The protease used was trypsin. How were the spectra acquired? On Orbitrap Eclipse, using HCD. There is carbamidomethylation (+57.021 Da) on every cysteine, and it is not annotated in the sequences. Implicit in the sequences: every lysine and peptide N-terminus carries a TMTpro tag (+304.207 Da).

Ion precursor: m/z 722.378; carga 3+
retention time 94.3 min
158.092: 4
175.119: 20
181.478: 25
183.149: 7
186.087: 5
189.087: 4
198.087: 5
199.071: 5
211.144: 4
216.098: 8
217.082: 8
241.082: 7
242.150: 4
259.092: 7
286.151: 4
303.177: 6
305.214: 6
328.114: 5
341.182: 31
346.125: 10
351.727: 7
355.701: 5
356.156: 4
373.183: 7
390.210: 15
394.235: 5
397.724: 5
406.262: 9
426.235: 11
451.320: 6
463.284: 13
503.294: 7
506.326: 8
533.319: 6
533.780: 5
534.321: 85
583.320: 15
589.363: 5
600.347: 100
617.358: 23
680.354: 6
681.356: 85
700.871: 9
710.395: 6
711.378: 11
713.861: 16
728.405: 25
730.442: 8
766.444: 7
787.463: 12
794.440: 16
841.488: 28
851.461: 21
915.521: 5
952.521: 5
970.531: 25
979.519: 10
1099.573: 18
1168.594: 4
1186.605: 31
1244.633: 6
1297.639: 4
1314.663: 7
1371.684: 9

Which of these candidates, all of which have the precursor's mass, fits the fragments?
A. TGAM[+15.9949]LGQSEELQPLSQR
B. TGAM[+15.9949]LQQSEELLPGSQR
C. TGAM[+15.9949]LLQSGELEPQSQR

Choose A, TGAM[+15.9949]LGQSEELQPLSQR.

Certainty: confident, 99%
Interpreted peaks: 175.12 (y1) | 303.18 (y2) | 390.21 (y3) | 503.29 (y4) | 600.35 (y5) | 728.41 (y6) | 841.49 (y7) | 970.53 (y8) | 1099.57 (y9) | 1186.61 (y10) | 1314.66 (y11) | 1371.68 (y12) | 406.26 (b1) | 463.28 (b2) | 534.32 (b3) | 681.36 (b4) | 794.44 (b5) | 851.46 (b6) | 979.52 (b7) | 158.09 (y1-NH3) | 286.15 (y2-NH3) | 373.18 (y3-NH3) | 583.32 (y5-NH3) | 710.40 (y6-H2O) | 711.38 (y6-NH3) | 355.70 (y6-H2O(2+)) | 952.52 (y8-H2O) | 1168.59 (y10-H2O) | 1297.64 (y11-NH3) | 617.36 (b4-CH4SO) | 730.44 (b5-CH4SO) | 787.46 (b6-CH4SO) | 915.52 (b7-CH4SO) | 506.33 (a3) | 766.44 (a5) | 183.15 (internal PL-CO) | 186.09 (internal GQ) | 189.09 (internal SE-CO) | 198.09 (internal QS-H2O) | 199.07 (internal SE-H2O) | 211.14 (internal PL) | 216.10 (internal QS) | 217.08 (internal SE) | 241.08 (internal EE-H2O) | 242.15 (internal LQ) | 259.09 (internal EE) | 328.11 (internal SEE-H2O) | 346.13 (internal SEE) | 426.24 (internal QPLS) | 305.21 (cleaved tag)